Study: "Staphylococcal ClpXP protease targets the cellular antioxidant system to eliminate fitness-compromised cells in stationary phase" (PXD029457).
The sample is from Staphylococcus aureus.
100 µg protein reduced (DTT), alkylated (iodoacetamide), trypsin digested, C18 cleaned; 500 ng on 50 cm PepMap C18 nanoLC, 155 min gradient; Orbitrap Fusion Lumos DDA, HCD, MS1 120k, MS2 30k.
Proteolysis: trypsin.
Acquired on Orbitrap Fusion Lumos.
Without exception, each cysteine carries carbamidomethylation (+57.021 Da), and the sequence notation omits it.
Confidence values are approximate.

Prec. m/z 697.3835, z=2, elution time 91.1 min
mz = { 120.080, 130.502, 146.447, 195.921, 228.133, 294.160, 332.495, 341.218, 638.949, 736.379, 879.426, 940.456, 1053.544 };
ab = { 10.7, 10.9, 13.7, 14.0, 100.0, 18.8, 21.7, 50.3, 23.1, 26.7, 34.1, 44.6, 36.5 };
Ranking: {"LNIMFPM[Oxidation]VATIK": "50%", "LNIM[Oxidation]FPMVATIK": "10%"}
The peaks do not settle the modification site.
Observed mass: 1392.752 Da
Assignments (first sequence): [(1053.544, "y9"), (228.133, "b2"), (341.218, "b3"), (120.080, "immonium F")]